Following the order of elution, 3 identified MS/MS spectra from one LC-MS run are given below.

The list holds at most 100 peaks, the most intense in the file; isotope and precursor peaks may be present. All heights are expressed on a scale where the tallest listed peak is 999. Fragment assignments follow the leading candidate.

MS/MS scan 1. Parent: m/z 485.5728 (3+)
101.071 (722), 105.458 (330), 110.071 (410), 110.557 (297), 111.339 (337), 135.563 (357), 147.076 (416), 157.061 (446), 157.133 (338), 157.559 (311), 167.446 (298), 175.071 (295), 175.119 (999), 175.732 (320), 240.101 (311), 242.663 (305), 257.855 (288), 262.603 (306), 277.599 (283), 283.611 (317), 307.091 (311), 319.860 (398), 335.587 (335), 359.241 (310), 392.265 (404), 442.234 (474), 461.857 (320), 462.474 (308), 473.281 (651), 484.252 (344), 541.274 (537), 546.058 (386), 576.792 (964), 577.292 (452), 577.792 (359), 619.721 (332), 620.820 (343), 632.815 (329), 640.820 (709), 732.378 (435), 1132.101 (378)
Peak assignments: 175.119 [y1], 576.792 [y11++], 101.071 [immonium Q], 640.820 [y12++], 473.281 [y4], 541.274 [y10++], 577.292 [y11++ iso1], 157.061 [b2-H2O], 732.378 [y7], 147.076 [a2], 577.792 [y11++ iso2], 359.241 [y3], 175.071 [b2]
Candidate: SSQAIVDGAMNALR with a sodium ion in place of a proton (+21.982 Da) (unlocalised) - 90%

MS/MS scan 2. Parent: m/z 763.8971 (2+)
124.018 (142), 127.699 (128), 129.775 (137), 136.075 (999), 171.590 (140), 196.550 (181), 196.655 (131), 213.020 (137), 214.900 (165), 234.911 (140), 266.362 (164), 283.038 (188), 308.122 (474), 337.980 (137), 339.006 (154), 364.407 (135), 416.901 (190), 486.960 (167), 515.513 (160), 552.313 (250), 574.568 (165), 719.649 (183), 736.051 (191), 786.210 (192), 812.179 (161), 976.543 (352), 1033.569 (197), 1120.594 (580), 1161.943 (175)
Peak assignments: 136.075 [immonium Y], 1120.594 [y10], 308.122 [b3], 976.543 [y8], 552.313 [y4], 1033.569 [y9]
Candidate: SGYVSGPVVEYLTR - 90%
Formula: C69H107N17O22
Residues whose order the peaks leave open: S1-Y3, P7-E10, Y11-R14

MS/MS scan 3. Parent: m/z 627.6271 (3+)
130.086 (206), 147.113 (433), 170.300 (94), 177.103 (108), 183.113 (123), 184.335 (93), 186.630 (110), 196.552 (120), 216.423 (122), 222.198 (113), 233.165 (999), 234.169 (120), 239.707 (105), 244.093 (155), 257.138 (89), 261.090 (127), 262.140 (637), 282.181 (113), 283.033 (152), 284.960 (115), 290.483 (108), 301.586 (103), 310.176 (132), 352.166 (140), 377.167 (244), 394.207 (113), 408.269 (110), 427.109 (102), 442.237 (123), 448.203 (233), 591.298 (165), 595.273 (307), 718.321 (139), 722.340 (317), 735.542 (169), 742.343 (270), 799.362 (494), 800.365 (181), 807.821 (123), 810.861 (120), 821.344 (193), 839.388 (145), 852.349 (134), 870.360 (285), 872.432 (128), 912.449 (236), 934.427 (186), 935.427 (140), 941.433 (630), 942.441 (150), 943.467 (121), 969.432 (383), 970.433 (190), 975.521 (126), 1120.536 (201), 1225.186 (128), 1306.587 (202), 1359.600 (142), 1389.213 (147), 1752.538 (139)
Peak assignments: 233.165 [a2], 262.140 [y2], 941.433 [a9], 799.362 [y7], 147.113 [y1], 969.432 [b9], 595.273 [y5], 870.360 [b8], 742.343 [y6], 377.167 [y3], 912.449 [y8], 448.203 [y4], 130.086 [y1-NH3], 1306.587 [y12], 970.433 [b9 iso1], 800.365 [y7 iso1], 244.093 [DQ internal], 942.441 [a9 iso1], 352.166 [GFF internal], 852.349 [b8-H2O], 810.861 [y15++], 234.169 [a2 iso1]
Candidate: FIADQDASVIGFFADDK + a sodium ion in place of a proton (+21.982 Da) (site open) - 90%

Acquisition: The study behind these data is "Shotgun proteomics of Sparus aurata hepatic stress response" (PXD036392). Source organism: Sparus aurata. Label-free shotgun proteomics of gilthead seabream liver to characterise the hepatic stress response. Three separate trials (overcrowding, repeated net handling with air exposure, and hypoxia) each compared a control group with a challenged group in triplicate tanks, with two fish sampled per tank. The sample: material: liver; trial: net handling; time: 45 days. Digested with trypsin. Instrument: Q Exactive.